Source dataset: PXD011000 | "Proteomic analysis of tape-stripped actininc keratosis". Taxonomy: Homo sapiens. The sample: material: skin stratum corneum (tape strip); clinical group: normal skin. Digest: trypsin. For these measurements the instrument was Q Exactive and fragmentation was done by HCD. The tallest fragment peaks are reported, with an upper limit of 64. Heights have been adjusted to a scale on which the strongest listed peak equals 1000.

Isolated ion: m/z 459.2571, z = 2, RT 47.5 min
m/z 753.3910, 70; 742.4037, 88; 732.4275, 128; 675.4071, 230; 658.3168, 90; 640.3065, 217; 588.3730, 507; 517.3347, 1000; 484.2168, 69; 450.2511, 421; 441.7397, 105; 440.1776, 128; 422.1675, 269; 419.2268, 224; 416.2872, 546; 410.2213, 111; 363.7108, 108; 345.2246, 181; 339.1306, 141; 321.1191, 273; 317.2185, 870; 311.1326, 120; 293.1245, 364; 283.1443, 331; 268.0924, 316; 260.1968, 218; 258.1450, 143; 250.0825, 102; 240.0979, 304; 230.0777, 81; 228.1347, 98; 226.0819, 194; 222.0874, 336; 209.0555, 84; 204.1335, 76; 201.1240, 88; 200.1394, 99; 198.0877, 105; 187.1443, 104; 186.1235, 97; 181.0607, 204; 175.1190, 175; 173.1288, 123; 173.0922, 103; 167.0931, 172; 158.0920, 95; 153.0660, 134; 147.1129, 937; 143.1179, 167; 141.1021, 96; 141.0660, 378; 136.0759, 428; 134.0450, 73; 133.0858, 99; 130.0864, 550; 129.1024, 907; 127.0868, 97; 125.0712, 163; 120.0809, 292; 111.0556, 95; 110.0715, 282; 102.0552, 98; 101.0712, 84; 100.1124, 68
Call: (+57.02)-QGSATVGLK
Match confidence: high, 85%
Alternative assignments: other [very low, 15%]
Modified residues: carbamidomethylation on the N-terminus
Error: +2.0 ppm
Matched intensity: 51%
Bonds covered: 8 of 8
From protein: Proteasome subunit alpha type-1 (PSMA1, P25786)
Precursor neutral mass: 916.500 Da
Matched peaks:
m/z 753.3910, 70 (b8-H2O); 742.4037, 88 (unknown); 732.4275, 128 (y8); 675.4071, 230 (y7); 658.3168, 90 (b7); 640.3065, 217 (b7-H2O); 588.3730, 507 (y6); 517.3347, 1000 (y5); 484.2168, 69 (b5-H2O); 450.2511, 421 (precursor-H2O++); 441.7397, 105 (unknown); 440.1776, 128 (unknown); 422.1675, 269 (unknown); 419.2268, 224 (unknown); 416.2872, 546 (y4); 410.2213, 111 (unknown); 363.7108, 108 (unknown); 345.2246, 181 (unknown); 339.1306, 141 (unknown); 321.1191, 273 (unknown); 317.2185, 870 (y3); 311.1326, 120 (unknown); 293.1245, 364 (unknown); 283.1443, 331 (unknown); 268.0924, 316 (unknown); 260.1968, 218 (y2); 258.1450, 143 (int(TVG)); 250.0825, 102 (unknown); 240.0979, 304 (unknown); 230.0777, 81 (unknown); 228.1347, 98 (unknown); 226.0819, 194 (b2-NH3); 222.0874, 336 (unknown); 209.0555, 84 (unknown); 204.1335, 76 (unknown); 201.1240, 88 (int(TV)); 200.1394, 99 (unknown); 198.0877, 105 (unknown); 187.1443, 104 (unknown); 186.1235, 97 (unknown); 181.0607, 204 (unknown); 175.1190, 175 (unknown); 173.1288, 123 (int(TV-CO)); 173.0922, 103 (int(AT)); 167.0931, 172 (unknown); 158.0920, 95 (a1); 153.0660, 134 (unknown); 147.1129, 937 (y1); 143.1179, 167 (unknown); 141.1021, 96 (unknown); 141.0660, 378 (unknown); 136.0759, 428 (unknown); 134.0450, 73 (unknown); 133.0858, 99 (unknown); 130.0864, 550 (y1-NH3); 129.1024, 907 (y1-H2O); 127.0868, 97 (unknown); 125.0712, 163 (unknown); 120.0809, 292 (unknown); 111.0556, 95 (unknown); 110.0715, 282 (unknown); 102.0552, 98 (unknown); 101.0712, 84 (Imm-Q); 100.1124, 68 (unknown)